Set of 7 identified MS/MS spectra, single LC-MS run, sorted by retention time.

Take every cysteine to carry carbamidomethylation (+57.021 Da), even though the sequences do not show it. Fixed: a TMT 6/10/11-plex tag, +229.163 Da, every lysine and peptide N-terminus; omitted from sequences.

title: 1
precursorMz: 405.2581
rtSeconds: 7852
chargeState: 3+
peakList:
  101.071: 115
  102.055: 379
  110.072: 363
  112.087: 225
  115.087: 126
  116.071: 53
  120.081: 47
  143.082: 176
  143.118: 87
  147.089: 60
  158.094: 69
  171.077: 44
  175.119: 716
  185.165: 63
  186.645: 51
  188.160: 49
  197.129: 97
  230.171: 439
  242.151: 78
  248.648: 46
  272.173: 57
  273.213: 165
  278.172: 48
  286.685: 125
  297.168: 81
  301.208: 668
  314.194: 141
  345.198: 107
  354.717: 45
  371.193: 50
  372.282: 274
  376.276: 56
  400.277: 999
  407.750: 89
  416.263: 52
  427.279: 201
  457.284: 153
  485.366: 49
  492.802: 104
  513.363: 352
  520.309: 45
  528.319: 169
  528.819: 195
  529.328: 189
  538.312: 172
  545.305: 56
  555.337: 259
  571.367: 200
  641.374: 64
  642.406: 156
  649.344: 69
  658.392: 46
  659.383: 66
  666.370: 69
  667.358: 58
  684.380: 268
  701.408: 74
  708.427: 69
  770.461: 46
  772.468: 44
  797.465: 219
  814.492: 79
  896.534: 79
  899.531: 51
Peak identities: 175.12 [y1 +R], 286.69 [y4 2+ +QLR], 701.41 [y5 +E], 814.49 [y6 +L], 407.75 [y6 2+], 457.28 [y7 2+ +V], 301.21 [b1 +A], 400.28 [b2 +V], 513.36 [b3 +L], 642.41 [b4 +E], 770.46 [b5 +Q], 158.09 [y1-NH3], 314.19 [y2-NH3], 427.28 [y3-NH3], 555.34 [y4-NH3], 278.17 [y4-NH3 2+], 684.38 [y5-NH3], 797.47 [y6-NH3], 896.53 [y7-NH3], 273.21 [a1], 372.28 [a2], 485.37 [a3], 242.15 [internal QL], 371.19 [internal LEQ], 101.07 [imm(Q)], 102.06 [imm(E)], 112.09 [imm(R-NH3)], 230.17 [cleaved tag]
Interpretation: AVLEQLRR (prob. 99%)
Mods: only the fixed ones | Chemical formula: C50[13C]4H97N16[15N]O14 | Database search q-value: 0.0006 | Order taken from the database: L6-R7

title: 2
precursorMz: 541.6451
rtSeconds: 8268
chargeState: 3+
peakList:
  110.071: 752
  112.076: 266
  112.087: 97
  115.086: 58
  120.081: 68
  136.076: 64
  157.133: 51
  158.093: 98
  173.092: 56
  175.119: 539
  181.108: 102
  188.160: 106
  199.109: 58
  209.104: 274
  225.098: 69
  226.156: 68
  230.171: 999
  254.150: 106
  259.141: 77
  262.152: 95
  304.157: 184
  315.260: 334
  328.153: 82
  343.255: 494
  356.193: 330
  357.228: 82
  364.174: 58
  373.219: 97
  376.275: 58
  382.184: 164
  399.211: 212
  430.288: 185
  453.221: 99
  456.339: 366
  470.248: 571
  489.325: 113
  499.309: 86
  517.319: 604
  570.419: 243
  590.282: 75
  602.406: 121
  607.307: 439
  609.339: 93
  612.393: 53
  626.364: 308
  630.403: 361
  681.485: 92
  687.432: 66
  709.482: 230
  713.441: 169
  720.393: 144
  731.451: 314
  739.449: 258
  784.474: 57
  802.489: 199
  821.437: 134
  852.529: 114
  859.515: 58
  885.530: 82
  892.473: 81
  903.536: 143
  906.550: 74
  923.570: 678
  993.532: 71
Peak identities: 175.12 [y1 +R], 262.15 [y2 +S], 399.21 [y3 +H], 470.25 [y4 +A], 607.31 [y5 +H], 304.16 [y5 2+], 720.39 [y6 +L], 821.44 [y7 +T], 892.47 [y8 +A], 993.53 [y9 +T], 343.26 [b1 +I], 430.29 [b2 +S], 517.32 [b3 +S], 630.40 [b4 +L], 731.45 [b5 +T], 802.49 [b6 +A], 903.54 [b7 +T], 158.09 [y1-NH3], 382.18 [y3-NH3], 453.22 [y4-NH3], 590.28 [y5-NH3], 499.31 [b3-H2O], 612.39 [b4-H2O], 713.44 [b5-H2O], 784.47 [b6-H2O], 885.53 [b7-H2O], 315.26 [a1], 489.33 [a3], 602.41 [a4], 173.09 [internal TA], 181.11 [internal HA-CO], 209.10 [internal HA], 225.10 [internal HS], 110.07 [imm(H)], 112.09 [imm(R-NH3)], 230.17 [cleaved tag]
Interpretation: ISSLTATLHAHSR (prob. 99%)
Mods: only the fixed ones | Chemical formula: C67[13C]4H120N21[15N]O21 | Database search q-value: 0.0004 | Order taken from the database: none

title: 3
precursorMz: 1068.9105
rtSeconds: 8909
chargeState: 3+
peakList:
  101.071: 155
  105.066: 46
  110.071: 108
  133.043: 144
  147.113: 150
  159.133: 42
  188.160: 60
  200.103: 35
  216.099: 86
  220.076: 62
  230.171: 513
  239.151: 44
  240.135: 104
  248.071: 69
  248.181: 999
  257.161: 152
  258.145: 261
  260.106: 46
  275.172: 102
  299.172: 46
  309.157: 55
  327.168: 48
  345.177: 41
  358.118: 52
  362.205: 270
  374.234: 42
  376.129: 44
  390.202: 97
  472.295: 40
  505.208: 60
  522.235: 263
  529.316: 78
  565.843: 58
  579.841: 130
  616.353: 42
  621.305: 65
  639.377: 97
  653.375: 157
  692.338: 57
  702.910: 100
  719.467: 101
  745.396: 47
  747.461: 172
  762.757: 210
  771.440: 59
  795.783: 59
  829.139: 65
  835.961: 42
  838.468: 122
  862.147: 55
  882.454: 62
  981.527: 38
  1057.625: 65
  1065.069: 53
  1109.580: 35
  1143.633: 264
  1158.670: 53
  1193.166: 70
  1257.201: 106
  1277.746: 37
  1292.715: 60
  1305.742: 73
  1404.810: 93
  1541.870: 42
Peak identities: 390.20 [b1 +C], 747.46 [b2 +K], 374.23 [b2 2+], 472.30 [b4 2+ +PV], 1057.63 [b5 +N], 529.32 [b5 2+], 1158.67 [b6 +T], 579.84 [b6 2+], 1305.74 [b7 +F], 653.38 [b7 2+], 1404.81 [b8 +V], 702.91 [b8 2+], 1541.87 [b9 +H], 771.44 [b9 2+], 835.96 [b10 2+ +E], 362.21 [a1], 719.47 [a2], 1277.75 [a7], 299.17 [internal VQA], 358.12 [internal CSQ-H2O], 376.13 [internal CSQ], 101.07 [imm(Q)], 110.07 [imm(H)], 133.04 [imm(C(cam))], 230.17 [cleaved tag]
Interpretation: CKPVNTFVHESLADVQAVCSQK (prob. 90%)
Mods: only the fixed ones | Chemical formula: C131[13C]12H233N34[15N]3O41S2 | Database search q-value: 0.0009 | Order taken from the database: P3-V4, S11-K22

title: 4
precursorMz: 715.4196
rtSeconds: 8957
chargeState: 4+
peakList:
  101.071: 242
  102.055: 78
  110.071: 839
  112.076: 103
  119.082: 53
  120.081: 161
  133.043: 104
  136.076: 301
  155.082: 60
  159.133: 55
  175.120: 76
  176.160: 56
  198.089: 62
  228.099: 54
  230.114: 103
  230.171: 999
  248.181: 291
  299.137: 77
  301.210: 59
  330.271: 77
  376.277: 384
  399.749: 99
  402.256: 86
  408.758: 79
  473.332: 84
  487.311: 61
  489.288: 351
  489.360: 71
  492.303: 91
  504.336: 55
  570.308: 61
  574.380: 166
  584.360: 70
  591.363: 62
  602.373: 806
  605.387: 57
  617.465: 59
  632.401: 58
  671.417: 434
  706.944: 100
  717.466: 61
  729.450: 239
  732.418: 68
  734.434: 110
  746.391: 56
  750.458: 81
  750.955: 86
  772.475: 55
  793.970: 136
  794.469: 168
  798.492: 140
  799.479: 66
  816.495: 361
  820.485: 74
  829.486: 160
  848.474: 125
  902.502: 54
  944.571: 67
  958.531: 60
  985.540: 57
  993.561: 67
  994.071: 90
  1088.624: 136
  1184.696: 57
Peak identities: 376.28 [y1 +K], 504.34 [y2 +Q], 632.40 [y4 +GA], 729.45 [y5 +P], 671.42 [y9 2+], 706.94 [y10 2+ +A], 750.46 [y11 2+ +S], 793.97 [y12 2+ +S], 829.49 [y13 2+ +A], 301.21 [b1 +A], 402.26 [b2 +T], 489.29 [b3 +S], 602.37 [b4 +L], 816.50 [b6 +LT], 944.57 [b7 +Q], 1088.62 [b9 +SG], 487.31 [y2-NH3], 820.49 [y13-H2O 2+], 584.36 [b4-H2O], 798.49 [b6-H2O], 1184.70 [b10-NH3], 574.38 [a4], 155.08 [internal PG], 230.11 [internal TQ], 101.07 [imm(Q)], 230.17 [cleaved tag], 750.96 [y11 2+ M+1], 794.47 [y12 2+ M+1]
Interpretation: ATSLLTQSGLASSAPAKSPGAQK (prob. 99%)
Mods: only the fixed ones | Chemical formula: C116[13C]12H219N30[15N]3O39 | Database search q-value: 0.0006 | Order taken from the database: L5-T6, S8-G9, P15-S18, G20-A21

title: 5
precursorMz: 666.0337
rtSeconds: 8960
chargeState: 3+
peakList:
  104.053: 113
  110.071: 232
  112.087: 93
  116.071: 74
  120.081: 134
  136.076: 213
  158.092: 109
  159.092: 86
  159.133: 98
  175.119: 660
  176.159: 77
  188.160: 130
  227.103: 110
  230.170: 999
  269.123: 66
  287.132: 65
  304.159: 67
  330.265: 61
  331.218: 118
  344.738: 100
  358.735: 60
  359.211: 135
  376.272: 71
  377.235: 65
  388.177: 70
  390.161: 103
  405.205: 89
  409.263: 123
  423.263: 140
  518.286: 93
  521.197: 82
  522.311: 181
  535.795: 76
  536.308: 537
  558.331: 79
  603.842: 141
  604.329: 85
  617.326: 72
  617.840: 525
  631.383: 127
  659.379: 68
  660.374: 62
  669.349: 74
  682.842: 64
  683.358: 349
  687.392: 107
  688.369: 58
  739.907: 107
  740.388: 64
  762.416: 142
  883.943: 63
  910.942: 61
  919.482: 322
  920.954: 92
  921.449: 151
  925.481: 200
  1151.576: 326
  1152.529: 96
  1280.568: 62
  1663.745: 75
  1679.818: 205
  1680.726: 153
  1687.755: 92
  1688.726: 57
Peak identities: 175.12 [y1 +R], 304.16 [y2 +E], 405.21 [y3 +T], 518.29 [y4 +L], 631.38 [y5 +L], 762.42 [y6 +M], 925.48 [y7 +Y], 1151.58 [y9 +PE], 359.21 [b1 +E], 358.74 [b2 2+ +K], 423.26 [b3 2+ +E], 536.31 [b5 2+ +PE], 617.84 [b6 2+ +Y], 683.36 [b7 2+ +M], 739.91 [b8 2+ +L], 158.09 [y1-NH3], 287.13 [y2-NH3], 388.18 [y3-NH3], 331.22 [a1], 227.10 [internal EP], 104.05 [imm(M)], 112.09 [imm(R-NH3)], 136.08 [imm(Y)], 230.17 [cleaved tag]
Interpretation: EKEPEYMLLTER (prob. 99%)
Mods: only the fixed ones | Chemical formula: C83[13C]8H148N18[15N]2O27S | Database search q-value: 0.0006 | Order taken from the database: P4-E5

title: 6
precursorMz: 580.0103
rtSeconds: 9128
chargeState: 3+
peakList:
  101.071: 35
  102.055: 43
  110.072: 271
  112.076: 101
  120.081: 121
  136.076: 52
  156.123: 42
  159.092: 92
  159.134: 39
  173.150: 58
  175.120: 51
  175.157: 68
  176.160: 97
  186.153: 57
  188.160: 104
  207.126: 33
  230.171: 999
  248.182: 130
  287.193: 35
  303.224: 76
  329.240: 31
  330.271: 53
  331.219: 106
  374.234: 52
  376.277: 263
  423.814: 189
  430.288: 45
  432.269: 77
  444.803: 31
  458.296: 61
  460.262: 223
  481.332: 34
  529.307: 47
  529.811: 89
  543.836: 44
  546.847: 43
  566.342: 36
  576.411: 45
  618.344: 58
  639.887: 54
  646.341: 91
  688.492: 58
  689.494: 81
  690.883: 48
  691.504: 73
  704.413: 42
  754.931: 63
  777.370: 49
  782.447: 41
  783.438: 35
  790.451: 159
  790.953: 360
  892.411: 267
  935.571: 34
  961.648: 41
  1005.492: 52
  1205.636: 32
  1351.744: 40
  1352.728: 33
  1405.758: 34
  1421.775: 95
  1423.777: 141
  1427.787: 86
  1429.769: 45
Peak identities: 376.28 [y1 +K], 423.81 [y3 2+ +LK], 961.65 [y4 +D], 481.33 [y4 2+], 546.85 [y5 2+ +M], 639.89 [y6 2+ +W], 704.41 [y7 2+ +E], 331.22 [b1 +T], 460.26 [b2 +E], 646.34 [b3 +W], 892.41 [b5 +MD], 1005.49 [b6 +L], 303.22 [a1], 432.27 [a2], 618.34 [a3], 102.06 [imm(E)], 159.09 [imm(W)], 230.17 [cleaved tag]
Interpretation: TEWMDLKK (prob. 99%)
Mods: only the fixed ones | Chemical formula: C71[13C]12H135N14[15N]3O20S | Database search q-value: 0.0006 | Order taken from the database: none

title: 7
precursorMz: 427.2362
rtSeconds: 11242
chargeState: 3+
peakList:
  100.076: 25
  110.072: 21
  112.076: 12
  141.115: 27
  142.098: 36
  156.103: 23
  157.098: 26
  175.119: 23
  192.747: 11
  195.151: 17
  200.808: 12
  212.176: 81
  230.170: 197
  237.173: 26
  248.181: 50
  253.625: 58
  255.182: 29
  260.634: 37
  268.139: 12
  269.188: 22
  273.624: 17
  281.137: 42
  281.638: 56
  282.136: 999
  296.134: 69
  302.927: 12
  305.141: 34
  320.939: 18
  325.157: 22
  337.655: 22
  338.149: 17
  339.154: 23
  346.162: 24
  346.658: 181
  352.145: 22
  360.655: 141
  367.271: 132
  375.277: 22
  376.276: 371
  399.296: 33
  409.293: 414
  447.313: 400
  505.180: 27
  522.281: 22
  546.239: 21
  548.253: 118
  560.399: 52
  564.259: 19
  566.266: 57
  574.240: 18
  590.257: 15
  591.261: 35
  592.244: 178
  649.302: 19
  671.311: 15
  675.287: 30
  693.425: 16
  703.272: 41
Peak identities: 376.28 [y1 +K], 447.31 [y2 +A], 560.40 [y3 +I], 591.26 [b3 +DDM], 230.17 [cleaved tag]
Interpretation: DDMEIAK (prob. 90%)
Mods: only the fixed ones | Chemical formula: C49[13C]8H96N10[15N]2O18S | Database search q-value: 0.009 | Order taken from the database: D1-M3

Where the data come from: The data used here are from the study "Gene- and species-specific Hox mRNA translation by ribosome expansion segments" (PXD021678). The sample originates from Mus musculus. The study asks how a stem-loop in the 5' UTR of mouse Hoxa9 mRNA recruits ribosomes through rRNA expansion segment ES9S. RNA-protein complexes were pulled down with 4xS1m-aptamer fusion RNAs (Hoxa9 elements P3 and P4 in C3H/10T1/2 cell lysate; Hoxa9 IRES180 and an unrelated viral IRES in E11.5 embryo lysate) against an aptamer-only control, and quantified by TMT 6plex. 4xS1m aptamer RNA affinity pulldown from cryomilled lysates, RNase A elution, reduction/alkylation, trypsin digestion, C18 desalting, TMT 6plex labelling; nano-UPLC C18 180 min gradient, Orbitrap Elite data-dependent top-15 HCD. Sample conditions: strain: C3H/10T1/2; material: cell lysate; extract: 4xS1m aptamer RNA pulldown, RNase A eluate. Digest: trypsin. MS2 spectra: HCD, acquired on LTQ Orbitrap Elite.